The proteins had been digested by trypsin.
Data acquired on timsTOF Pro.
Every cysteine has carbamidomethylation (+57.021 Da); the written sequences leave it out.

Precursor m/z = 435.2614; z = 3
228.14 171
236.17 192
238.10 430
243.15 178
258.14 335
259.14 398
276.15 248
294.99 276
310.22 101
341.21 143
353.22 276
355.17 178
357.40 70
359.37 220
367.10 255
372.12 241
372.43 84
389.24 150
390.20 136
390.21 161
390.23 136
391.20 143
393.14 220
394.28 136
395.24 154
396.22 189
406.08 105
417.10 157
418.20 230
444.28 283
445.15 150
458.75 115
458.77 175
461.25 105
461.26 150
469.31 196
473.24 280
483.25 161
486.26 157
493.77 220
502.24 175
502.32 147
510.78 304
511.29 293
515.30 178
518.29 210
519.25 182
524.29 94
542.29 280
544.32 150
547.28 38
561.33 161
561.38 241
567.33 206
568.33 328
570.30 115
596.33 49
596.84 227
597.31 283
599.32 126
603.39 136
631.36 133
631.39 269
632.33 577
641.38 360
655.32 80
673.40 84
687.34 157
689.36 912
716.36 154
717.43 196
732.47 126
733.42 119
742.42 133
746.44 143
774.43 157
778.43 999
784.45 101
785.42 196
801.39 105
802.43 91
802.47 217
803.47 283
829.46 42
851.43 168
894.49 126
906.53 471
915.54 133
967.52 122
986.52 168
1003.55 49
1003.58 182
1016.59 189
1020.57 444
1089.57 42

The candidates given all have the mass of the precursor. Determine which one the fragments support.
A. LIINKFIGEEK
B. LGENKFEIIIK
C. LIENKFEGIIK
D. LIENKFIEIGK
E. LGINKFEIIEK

Option E. Matched fragment ions of the b and y series: 0 for A, 3 for B, 0 for C, 0 for D and 11 for E.

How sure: 0.99
Peak identities: 258.14 y2-H2O, 276.15 y2, 389.24 y3, 502.32 y4, 510.78 y8(2+), 567.33 y9(2+), 631.36 y5, 673.40 b6, 778.43 y6, 784.45 b7-H2O, 785.42 b7-NH3, 802.43 b7, 906.53 y7, 915.54 b8, 1003.55 y8-NH3, 1020.57 y8